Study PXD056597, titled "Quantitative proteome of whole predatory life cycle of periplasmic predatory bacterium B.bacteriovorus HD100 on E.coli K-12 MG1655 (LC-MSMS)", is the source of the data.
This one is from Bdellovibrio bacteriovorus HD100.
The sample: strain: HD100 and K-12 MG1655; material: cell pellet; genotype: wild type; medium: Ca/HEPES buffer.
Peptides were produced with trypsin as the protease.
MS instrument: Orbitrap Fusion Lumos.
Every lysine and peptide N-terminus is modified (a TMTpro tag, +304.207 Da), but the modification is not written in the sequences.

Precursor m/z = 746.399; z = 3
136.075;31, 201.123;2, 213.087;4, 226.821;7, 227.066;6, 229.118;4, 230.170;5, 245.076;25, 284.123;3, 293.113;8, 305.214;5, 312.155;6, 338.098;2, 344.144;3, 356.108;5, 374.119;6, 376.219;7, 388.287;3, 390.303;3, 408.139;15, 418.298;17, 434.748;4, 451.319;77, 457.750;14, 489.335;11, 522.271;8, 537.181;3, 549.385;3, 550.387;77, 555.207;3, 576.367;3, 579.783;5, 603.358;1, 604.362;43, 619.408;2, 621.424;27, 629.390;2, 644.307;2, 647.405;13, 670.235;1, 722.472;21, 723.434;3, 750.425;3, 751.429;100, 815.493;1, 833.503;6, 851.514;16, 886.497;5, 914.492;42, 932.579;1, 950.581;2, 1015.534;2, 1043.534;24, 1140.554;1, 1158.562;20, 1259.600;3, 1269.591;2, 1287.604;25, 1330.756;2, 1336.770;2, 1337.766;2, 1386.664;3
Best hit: IADFYEDEVETAVK 99%
Modified residues: only the fixed ones
Bond coverage: 13 of 13
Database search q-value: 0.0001
Protein: PilC bacterial type II secretion system protein (pilC, Q6MMW2)
Residues: 355-368
Organism: Bdellovibrio bacteriovorus
Annotation: 136.075 imm. Y, 201.123 internal EV-CO, 227.066 internal ED-H2O, 229.118 internal EV, 245.076 internal ED, 293.113 internal YE, 305.214 cleaved tag, 344.144 internal DEV, 356.108 internal EDE-H2O, 374.119 internal EDE, 390.303 a1, 408.139 internal YED, 418.298 b1, 451.319 y1, 489.335 b2, 537.181 internal YEDE, 550.387 y2, 555.207 internal DFYE, 576.367 a3, 604.362 b3, 621.424 y3, 722.472 y4, 723.434 a4, 751.429 b4, 833.503 y5-H2O, 851.514 y5, 886.497 a5, 914.492 b5, 932.579 y6-H2O, 950.581 y6, 1015.534 a6, 1043.534 b6, 1140.554 b7-H2O, 1158.562 b7, 1269.591 b8-H2O, 1287.604 b8, 1386.664 b9